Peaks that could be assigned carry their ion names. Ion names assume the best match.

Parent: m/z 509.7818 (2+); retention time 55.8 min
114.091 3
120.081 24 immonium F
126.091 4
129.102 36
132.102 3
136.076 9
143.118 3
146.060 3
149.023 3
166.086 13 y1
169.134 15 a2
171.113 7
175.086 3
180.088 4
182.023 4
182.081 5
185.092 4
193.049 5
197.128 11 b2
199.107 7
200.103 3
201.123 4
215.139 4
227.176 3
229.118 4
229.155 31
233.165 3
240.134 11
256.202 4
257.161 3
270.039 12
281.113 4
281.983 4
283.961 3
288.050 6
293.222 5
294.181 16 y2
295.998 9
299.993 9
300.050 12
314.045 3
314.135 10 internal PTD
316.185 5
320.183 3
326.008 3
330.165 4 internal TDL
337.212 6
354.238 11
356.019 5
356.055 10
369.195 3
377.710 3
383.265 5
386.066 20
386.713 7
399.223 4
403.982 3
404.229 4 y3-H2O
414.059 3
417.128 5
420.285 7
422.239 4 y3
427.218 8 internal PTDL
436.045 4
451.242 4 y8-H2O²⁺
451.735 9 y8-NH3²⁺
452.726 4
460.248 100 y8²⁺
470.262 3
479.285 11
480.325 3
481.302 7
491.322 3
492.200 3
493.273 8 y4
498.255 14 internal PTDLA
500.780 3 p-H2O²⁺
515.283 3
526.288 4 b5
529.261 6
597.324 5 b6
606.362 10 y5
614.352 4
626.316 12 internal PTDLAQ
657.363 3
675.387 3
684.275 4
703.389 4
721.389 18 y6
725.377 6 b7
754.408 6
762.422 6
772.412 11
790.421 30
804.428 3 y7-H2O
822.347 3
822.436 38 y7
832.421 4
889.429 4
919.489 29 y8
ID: VPTDLAQKF
Estimated probability: 0.99
Other possibilities: nothing close
Precursor mass error: -0.4 ppm; Bond coverage: 8 of 8; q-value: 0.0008; Protein: Ras-related protein Rab-33B (RAB33B, Q9H082); Location: 158-166; Taxon: Homo sapiens; Residues the ladder does not order: none

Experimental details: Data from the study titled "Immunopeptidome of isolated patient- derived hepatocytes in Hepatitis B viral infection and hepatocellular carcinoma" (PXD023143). Taxon: Homo sapiens. The sample: extract: HLA-I bound peptides (immunoprecipitation). Digestion: none; peptides measured without protease treatment. Fragmentation by HCD; spectra measured on Orbitrap Fusion Lumos.